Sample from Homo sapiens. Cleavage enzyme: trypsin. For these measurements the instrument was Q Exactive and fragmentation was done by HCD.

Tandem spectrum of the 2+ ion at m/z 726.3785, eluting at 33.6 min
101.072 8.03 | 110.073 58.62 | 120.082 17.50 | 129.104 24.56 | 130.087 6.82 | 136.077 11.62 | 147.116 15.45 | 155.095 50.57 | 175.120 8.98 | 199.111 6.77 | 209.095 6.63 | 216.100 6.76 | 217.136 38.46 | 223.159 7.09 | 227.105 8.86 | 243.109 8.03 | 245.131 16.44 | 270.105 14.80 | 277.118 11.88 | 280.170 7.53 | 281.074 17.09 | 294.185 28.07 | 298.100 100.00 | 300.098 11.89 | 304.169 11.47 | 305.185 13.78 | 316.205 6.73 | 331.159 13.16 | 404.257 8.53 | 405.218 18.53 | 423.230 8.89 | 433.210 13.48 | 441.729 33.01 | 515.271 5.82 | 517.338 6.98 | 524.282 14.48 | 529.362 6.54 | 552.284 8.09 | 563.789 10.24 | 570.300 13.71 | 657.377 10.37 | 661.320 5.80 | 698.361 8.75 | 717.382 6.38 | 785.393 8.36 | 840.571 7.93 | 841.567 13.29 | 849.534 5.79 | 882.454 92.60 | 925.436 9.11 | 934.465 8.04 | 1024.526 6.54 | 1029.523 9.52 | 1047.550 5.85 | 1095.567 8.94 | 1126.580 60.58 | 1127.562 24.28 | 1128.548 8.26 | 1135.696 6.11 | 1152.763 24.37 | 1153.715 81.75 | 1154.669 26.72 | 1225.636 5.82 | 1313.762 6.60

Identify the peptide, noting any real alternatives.
EPVPFPSGSAGPGPR (0.99)

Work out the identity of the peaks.
882.454 (y10); 1126.580 (y12); 441.729 (y10^2+); 294.185 (internal-PVP); 405.218 (b4-H2O); 120.082 (F immonium); 570.300 (b5); 433.210 (y10-NH3^2+); 563.789 (y12^2+); 1029.523 (y11); 175.120 (y1); 423.230 (b4); 227.105 (b2); 698.361 (y8); 785.393 (y9); 552.284 (b5-H2O); 199.111 (a2); 216.100 (internal-GSA); 209.095 (b2-H2O); 717.382 (precursor-H2O^2+); 515.271 (y11^2+); 1225.636 (y13)

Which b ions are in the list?
b2, b4 and b5.